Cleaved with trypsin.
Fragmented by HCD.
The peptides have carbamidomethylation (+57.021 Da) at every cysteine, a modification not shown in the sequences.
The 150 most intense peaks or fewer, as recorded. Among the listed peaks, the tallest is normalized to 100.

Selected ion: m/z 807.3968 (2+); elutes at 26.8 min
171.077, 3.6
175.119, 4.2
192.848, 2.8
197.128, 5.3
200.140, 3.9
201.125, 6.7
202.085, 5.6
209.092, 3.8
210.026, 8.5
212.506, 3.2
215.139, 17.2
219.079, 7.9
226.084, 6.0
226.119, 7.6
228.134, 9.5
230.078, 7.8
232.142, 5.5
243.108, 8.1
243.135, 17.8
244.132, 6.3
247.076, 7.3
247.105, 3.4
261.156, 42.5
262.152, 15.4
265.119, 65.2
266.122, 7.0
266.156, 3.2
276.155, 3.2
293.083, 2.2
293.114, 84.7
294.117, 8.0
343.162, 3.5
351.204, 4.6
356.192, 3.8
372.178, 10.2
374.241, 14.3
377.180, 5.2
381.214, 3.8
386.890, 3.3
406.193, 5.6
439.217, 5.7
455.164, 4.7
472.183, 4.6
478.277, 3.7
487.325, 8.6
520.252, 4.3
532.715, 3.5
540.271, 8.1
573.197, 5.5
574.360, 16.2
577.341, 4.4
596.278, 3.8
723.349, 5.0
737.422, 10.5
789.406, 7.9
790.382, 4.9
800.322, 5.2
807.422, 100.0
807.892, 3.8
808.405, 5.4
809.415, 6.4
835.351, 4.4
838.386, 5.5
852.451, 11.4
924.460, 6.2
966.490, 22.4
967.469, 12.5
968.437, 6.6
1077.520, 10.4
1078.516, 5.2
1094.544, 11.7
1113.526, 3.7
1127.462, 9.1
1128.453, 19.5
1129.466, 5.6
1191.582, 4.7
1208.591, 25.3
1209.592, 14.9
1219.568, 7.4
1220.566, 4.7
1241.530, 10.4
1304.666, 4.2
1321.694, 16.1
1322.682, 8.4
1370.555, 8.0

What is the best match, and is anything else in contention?
YEINQNDYSLINK 99%

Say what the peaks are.
200.140 (int(IN-CO)); 201.125 (int(SL)); 215.139 (int(EI-CO)); 228.134 (int(IN)); 230.078 (int(ND)); 243.108 (int(NQ)); 243.135 (int(EI)); 244.132 (y2-NH3); 261.156 (y2); 265.119 (a2); 266.122 (a2 13C); 293.114 (b2); 294.117 (b2 13C); 356.192 (int(INQ)); 374.241 (y3); 406.193 (b3); 472.183 (int(NQND)); 487.325 (y4); 574.360 (y5); 596.278 (y10-NH3^2); 737.422 (y6); 852.451 (y7); 966.490 (y8); 1077.520 (y9-NH3); 1078.516 (y9-NH3 13C); 1094.544 (y9); 1127.462 (b9); 1208.591 (y10); 1209.592 (y10 13C); 1304.666 (y11-NH3); 1321.694 (y11)

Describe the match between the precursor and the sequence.
The expected m/z is 807.3939, making the error +3.6 ppm.